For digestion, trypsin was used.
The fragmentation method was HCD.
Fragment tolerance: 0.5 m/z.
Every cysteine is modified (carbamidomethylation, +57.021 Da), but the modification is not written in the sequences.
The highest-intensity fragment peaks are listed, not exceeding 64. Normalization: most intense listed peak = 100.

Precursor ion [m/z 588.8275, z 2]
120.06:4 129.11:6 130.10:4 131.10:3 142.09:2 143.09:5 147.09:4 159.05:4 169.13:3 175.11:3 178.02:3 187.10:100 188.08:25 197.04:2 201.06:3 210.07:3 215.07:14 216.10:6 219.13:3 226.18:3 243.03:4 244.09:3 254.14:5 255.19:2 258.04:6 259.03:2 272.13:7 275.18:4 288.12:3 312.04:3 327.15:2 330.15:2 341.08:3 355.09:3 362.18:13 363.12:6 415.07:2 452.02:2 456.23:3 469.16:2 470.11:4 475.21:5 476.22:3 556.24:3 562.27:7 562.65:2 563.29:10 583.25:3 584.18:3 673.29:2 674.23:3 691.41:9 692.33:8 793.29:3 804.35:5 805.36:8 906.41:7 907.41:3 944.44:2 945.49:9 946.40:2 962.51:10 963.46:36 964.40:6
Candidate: TLGTLESLSQK [99%]
Mods: none
Chemical formula: C50H89N13O19
Precursor mass error: +0.6 ppm
Share of listed intensity explained: 49%
Bond coverage: 9 of 10
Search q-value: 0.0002
Neutral mass: 1175.640 Da
Fragment matches:
187.10 a2
215.07 b2
362.18 y3
962.51 y9
945.49 y9-NH3
691.41 y6
562.27 y5
272.13 b3
129.11 y1-H2O
254.14 b3-H2O
475.21 y4
804.35 y7
147.09 y1
275.18 y2
355.09 b4-H2O
197.04 b2-H2O
944.44 y9-H2O
673.29 y6-H2O
946.40 y9-NH3 isotope